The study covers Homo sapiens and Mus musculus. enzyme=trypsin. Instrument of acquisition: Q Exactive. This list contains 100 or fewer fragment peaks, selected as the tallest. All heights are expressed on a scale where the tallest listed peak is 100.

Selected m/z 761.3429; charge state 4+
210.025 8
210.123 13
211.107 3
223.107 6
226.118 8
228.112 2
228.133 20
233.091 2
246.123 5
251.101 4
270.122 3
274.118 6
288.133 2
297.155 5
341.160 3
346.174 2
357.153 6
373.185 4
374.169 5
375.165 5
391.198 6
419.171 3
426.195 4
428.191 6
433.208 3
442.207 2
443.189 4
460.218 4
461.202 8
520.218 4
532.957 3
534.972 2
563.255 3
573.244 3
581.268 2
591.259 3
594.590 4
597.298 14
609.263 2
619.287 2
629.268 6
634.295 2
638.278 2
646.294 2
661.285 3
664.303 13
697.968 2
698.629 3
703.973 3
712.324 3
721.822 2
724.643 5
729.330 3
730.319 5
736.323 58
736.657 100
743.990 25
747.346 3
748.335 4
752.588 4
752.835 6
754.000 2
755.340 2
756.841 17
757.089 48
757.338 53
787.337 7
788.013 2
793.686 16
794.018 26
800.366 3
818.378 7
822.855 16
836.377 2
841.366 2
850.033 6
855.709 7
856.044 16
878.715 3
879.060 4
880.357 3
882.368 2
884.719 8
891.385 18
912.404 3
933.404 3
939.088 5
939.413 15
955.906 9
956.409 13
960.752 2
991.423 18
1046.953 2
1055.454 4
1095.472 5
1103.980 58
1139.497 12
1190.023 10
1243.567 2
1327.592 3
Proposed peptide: QVYSWTAPQAEHAMDC[Carbamidomethyl]VRAEDAYTSR (prob. 99%)
Calculated monoisotopic mass: 3041.3396 Da
Explained intensity: 81%
Cleavages seen: 19 of 25
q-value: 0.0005
Observed mass: 3041.342 Da
Order not shown by the fragments: C16-R18, A22-R26
Assigned peaks:
- 210.12: b2-H2O
- 211.11: b2-NH3
- 223.11: internal-YS-CO
- 226.12: internal-PQ
- 228.13: b2
- 233.09: internal-YS-H2O
- 246.12: internal-SW-CO
- 251.10: internal-YS
- 270.12: internal-WT-H2O
- 274.12: internal-SW
- 288.13: internal-WT
- 297.16: internal-APQ
- 346.17: y3-NH3
- 357.15: internal-SWT-H2O
- 373.19: b3-H2O
- 374.17: b3-NH3
- 375.17: internal-SWT
- 391.20: b3
- 426.20: internal-PQAE
- 460.22: b4-H2O
- 461.20: b4-NH3
- 563.26: internal-PQAEH
- 594.59: y15+++
- 597.30: y5
- 634.30: internal-PQAEHA
- 646.29: b5-H2O
- 661.29: y17+++
- 664.30: b5
- 703.97: y18+++
- 712.32: y6
- 721.82: y12++
- 729.33: y25++++
- 736.32: y19+++
- 736.66: y19+++ 13C
- 747.35: b6-H2O
- 748.34: b6-NH3
- 756.84: precursor-H2O++++
- 757.09: precursor-NH3++++
- 757.34: precursor-NH3++++ 13C
- 787.34: y13++
- 793.69: y21+++
- 794.02: y21+++ 13C
- 818.38: b7-H2O
- 822.86: y14++
- 841.37: y7
- 855.71: y22+++
- 856.04: y22+++ 13C
- 884.72: y23+++
- 891.39: y15++
- 912.40: y8
- 955.91: y16++
- 956.41: y16++ 13C
- 991.42: y17++
- 1055.45: y18++
- 1095.47: y19-NH3++
- 1103.98: y19++
- 1139.50: y20++
- 1190.02: y21++
- 1243.57: b11-H2O
- 1327.59: y11